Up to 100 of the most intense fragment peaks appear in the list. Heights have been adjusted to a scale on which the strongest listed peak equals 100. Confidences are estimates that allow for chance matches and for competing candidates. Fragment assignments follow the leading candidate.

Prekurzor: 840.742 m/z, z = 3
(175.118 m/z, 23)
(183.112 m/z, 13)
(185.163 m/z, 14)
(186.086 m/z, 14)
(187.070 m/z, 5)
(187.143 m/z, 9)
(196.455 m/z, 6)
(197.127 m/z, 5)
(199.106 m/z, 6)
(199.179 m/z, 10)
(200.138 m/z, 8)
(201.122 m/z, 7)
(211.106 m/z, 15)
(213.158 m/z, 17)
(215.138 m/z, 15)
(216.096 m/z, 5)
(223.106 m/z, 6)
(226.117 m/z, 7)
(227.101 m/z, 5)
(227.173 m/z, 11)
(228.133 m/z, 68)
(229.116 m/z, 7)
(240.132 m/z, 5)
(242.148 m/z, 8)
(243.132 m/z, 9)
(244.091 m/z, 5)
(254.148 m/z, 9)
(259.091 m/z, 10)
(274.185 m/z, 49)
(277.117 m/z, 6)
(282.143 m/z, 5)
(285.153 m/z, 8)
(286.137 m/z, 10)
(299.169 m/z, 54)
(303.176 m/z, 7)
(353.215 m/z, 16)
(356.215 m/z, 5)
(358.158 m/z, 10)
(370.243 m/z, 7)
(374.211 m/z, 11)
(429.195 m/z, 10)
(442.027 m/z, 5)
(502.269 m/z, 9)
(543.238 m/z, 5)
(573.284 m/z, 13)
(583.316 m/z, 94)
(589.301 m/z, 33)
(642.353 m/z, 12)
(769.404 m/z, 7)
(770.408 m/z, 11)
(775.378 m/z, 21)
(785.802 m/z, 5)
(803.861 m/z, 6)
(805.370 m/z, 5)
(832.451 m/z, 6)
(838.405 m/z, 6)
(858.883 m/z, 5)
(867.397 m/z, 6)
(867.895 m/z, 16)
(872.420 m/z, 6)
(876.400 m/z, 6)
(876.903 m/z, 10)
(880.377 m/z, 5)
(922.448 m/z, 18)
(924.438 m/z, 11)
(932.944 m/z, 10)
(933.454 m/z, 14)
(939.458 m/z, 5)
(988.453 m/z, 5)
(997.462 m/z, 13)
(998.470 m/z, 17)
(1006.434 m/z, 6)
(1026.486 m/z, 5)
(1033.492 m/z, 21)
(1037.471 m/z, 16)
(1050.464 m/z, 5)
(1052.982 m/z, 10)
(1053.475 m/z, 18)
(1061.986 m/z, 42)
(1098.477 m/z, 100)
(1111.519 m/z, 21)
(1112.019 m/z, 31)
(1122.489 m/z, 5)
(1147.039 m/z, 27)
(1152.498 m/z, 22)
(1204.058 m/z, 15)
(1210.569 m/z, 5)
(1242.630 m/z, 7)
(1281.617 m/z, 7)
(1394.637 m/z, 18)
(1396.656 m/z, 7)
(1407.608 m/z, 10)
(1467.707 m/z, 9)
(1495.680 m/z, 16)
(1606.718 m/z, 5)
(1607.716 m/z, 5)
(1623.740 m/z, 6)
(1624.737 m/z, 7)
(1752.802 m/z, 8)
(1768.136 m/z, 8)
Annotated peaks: y1 175.118, internal NA 186.086, a2 200.138, internal VE-28 201.122, b2-17 211.106, internal EI-28 215.138, internal TN 216.096, b2 228.133, internal VE 229.116, internal IQ 242.148, internal EI 243.132, internal EE 259.091, b3-17 282.143, internal NAV 285.153, b3 299.169, y2 303.176, internal VEE 358.158, y3 374.211, internal AVEE 429.195, y4 502.269, y5 589.301, b7 769.404, y6 775.378, y13-17(2+) 803.861, y14-18(2+) 867.397, y14-17(2+) 867.895, y14(2+) 876.400, y14(2+) M+1 876.903, y7 922.448, y15-17(2+) 924.438, y15(2+) 932.944, y15(2+) M+1 933.454, y16-18(2+) 988.453, y16(2+) 997.462, y8 1037.471, y17-18(2+) 1052.982, y17-17(2+) 1053.475, y17(2+) 1061.986, y18(2+) 1111.519, y18(2+) M+1 1112.019, y19(2+) 1147.039, y9 1152.498, y20(2+) 1204.058, y11 1394.637, y12 1495.680, y13-17 1606.718, y13-17 M+1 1607.716, y13 1623.740, y13 M+1 1624.737
Interpretation: INAVEEIQQTNKDDFWSQAQR [0.99]
Theoretical neutral mass: 2519.2041 Da | Intensity explained: 54% | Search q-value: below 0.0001 | Observed mass: 2519.204 Da

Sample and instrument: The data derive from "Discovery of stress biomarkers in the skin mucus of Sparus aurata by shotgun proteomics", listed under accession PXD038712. The origin of the sample is Sparus aurata. Sample details: material: skin mucus; treatment: hypoxia. The protease here was trypsin. Which instrument? Q Exactive.